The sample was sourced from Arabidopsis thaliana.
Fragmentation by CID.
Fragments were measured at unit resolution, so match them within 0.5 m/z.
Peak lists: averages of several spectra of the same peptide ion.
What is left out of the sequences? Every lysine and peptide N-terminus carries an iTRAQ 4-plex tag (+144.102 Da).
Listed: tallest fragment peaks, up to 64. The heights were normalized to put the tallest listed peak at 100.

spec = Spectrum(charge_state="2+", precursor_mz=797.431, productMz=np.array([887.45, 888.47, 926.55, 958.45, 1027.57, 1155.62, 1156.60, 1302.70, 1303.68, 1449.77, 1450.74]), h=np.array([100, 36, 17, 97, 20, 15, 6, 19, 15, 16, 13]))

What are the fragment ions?
- y9, 1155.62
- y10 +F, 1302.70
- b6, 887.45
- b7 +A, 958.45
- b10 +PFT, 1303.68
- a8, 1027.57
- b6 13C, 888.47
- y9 13C, 1156.60

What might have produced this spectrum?
FFETFAAPFTK
ID confidence: 0.99

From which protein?
Photosystem I reaction center subunit VI-1, chloroplastic (PSAH1, Q9SUI7), residues 89 to 99 (not unique: other genes encoding it, 1).

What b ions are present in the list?
b6, b7 and b10.

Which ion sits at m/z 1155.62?
That's y9 at m/z 1155.62, in other words the last 9 residues (ETFAAPFTK), charge 1+.

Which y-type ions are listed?
y9 and y10.